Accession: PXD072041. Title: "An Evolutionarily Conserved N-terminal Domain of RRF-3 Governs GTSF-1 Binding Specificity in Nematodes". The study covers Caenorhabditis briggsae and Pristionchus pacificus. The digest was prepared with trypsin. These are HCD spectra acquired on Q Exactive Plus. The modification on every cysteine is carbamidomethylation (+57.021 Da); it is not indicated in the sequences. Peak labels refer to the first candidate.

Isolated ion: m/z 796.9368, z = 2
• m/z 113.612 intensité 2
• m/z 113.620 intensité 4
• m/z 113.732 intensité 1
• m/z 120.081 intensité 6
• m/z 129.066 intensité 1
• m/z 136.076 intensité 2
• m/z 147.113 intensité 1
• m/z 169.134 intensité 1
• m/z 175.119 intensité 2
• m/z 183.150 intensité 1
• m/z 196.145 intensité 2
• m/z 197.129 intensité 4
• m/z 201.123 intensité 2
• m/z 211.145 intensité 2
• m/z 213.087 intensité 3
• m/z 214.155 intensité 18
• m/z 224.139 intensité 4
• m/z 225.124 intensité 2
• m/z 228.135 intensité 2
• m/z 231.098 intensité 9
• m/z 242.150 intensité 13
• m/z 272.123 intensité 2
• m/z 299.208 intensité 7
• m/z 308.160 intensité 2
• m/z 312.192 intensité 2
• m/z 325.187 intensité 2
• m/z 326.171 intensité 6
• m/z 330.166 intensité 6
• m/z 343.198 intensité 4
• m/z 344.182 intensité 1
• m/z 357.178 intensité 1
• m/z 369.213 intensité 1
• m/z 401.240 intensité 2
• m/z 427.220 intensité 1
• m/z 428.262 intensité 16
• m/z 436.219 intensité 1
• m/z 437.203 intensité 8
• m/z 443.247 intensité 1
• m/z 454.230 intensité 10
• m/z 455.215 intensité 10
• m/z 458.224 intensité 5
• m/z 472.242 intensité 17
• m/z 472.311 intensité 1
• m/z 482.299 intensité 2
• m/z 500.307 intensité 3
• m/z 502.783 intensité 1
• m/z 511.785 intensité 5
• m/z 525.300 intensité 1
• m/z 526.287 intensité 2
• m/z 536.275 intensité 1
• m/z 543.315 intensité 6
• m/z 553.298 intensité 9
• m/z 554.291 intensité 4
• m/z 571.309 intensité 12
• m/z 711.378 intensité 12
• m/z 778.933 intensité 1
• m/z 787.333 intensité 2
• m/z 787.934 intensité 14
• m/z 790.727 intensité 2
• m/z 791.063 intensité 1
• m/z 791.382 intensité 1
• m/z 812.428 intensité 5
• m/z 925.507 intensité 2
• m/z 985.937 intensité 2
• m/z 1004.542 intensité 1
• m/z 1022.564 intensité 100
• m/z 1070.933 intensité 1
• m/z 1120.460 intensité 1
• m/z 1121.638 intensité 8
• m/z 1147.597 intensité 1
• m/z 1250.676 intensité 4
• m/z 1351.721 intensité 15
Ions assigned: 175.119 (y1 +R); 428.262 (y4 +GPV); 711.378 (y7 +PAD); 812.428 (y8 +T); 925.507 (y9 +L); 1022.564 (y10 +P); 511.785 (y10++); 1121.638 (y11 +V); 1250.676 (y12 +E); 1351.721 (y13 +T); 242.150 (b2 +QI); 343.198 (b3 +T); 472.242 (b4 +E); 571.309 (b5 +V); 502.783 (y10-H2O++); 224.139 (b2-H2O); 225.124 (b2-NH3); 325.187 (b3-H2O); 326.171 (b3-NH3); 454.230 (b4-H2O); 455.215 (b4-NH3); 553.298 (b5-H2O); 1147.597 (b11-H2O); 214.155 (a2); 543.315 (a5); 787.934 (parent-H2O++); 169.134 (internal VP-CO); 183.150 (internal PL-CO); 197.129 (internal VP); 211.145 (internal PL); 213.087 (internal TE-H2O); 231.098 (internal TE); 312.192 (internal PLT); 330.166 (internal TEV); 344.182 (internal ITE); 427.220 (internal TEVP); 443.247 (internal ITEV)
Peptide call: QITEVPLTPADGPVR
Probability: 99%
Could also be: none found
Modified residues: none
Theoretical neutral mass: 1591.8570 Da
Mass error: +1.3 ppm
Matched intensity: 80%
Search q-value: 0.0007
From protein: Uncharacterized protein (WBGene00104946, A0A8R1YFW3)
Location: 3274-3288
Taxon: Pristionchus pacificus
Precursor neutral mass: 1591.859 Da